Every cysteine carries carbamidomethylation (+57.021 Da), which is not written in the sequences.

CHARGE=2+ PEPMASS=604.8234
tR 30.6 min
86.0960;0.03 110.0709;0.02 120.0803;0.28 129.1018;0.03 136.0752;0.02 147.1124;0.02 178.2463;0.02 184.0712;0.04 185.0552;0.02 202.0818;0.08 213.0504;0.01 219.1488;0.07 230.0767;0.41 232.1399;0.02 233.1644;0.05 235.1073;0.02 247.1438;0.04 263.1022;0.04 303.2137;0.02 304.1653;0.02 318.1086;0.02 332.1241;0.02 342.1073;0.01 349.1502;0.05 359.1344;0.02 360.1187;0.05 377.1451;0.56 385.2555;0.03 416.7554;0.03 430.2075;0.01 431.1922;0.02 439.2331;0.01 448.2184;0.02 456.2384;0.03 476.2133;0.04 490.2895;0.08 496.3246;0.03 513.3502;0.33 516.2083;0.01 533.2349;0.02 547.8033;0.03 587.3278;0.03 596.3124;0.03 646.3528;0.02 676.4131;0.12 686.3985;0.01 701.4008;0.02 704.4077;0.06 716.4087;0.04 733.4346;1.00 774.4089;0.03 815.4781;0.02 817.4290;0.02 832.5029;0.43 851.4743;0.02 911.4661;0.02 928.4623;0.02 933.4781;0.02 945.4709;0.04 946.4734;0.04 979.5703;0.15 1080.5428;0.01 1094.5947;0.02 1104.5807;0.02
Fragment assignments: 86.10: immonium L/I | 120.08: immonium F | 129.10: y1-H2O | 136.08: immonium Y | 147.11: y1 | 202.08: a2 | 213.05: b2-NH3 | 219.15: FV-CO internal | 230.08: b2 | 235.11: DF-CO internal | 247.14: FV internal | 263.10: DF internal | 303.21: y2 | 304.17: FVG internal | 349.15: a3 | 359.13: b3-H2O | 360.12: b3-NH3 | 377.15: b3 | 416.76: y7(2+) | 448.22: a4 | 476.21: b4 | 490.29: y8(2+) | 496.32: y4-NH3 | 513.35: y4 | 516.21: b5-NH3 | 533.23: b5 | 547.80: y9(2+) | 596.31: precursor-NH3(2+) | 676.41: y5 | 716.41: y6-NH3 | 733.43: y6 | 815.48: y7-NH3 | 832.50: y7 | 979.57: y8 | 1094.59: y9
ID: NDFVGYPLRK
Confidence: 0.99
Intensity explained: 86%; Backbone bonds with an ion: 8 of 9; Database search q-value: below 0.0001; Neutral mass: 1207.632 Da; Residues the ladder does not order: P7-L8

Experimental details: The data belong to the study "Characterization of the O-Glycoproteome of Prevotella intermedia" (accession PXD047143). Sample: Prevotella intermedia ATCC 25611 = DSM 20706. Cells lysed and fractionated; SDS-PAGE into 12 gel segments, in-gel trypsin digestion; Dionex UHPLC with Orbitrap Fusion Lumos, FAIMS, HCD/CID/ETD/EThcD. Sample details: strain: ATCC 25611. The proteins had been digested by trypsin. Which instrument? Orbitrap Fusion Lumos.